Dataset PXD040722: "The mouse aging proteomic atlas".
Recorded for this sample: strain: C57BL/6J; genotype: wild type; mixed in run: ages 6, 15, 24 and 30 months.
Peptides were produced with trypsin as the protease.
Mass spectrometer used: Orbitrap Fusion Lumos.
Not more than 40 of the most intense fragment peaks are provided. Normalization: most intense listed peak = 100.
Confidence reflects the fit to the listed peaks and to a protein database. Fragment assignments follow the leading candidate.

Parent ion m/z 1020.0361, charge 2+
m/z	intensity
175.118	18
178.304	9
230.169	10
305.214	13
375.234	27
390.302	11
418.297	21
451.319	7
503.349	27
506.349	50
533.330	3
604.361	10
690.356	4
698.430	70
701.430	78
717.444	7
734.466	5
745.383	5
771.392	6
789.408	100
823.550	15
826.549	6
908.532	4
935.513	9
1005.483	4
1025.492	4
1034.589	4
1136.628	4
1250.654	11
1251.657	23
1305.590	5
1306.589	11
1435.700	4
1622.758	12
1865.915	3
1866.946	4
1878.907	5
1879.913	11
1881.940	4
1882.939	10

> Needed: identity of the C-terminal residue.
Arginine, i.e. R.

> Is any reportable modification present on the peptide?
Yes, as follows: a TMTpro tag on the N-terminus and dioxidation on W5.

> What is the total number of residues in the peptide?
15 residues.

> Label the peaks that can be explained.
- y(1), 175.12
- y(3), 375.23
- y(7), 789.41
- y(9), 1005.48
- y(12), 1435.70
- b(1), 418.30
- b(3), 604.36
- b(4), 717.44
- b(5), 935.51
- b(6), 1034.59
- b(8), 1250.65
- y(7)-H2O, 771.39
- y(11)-NH3, 1305.59
- a(1), 390.30
- tag ion, 305.21

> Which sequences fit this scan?
[TMTpro]-LGELW[Dioxidation]VTDPTTDSLR 90%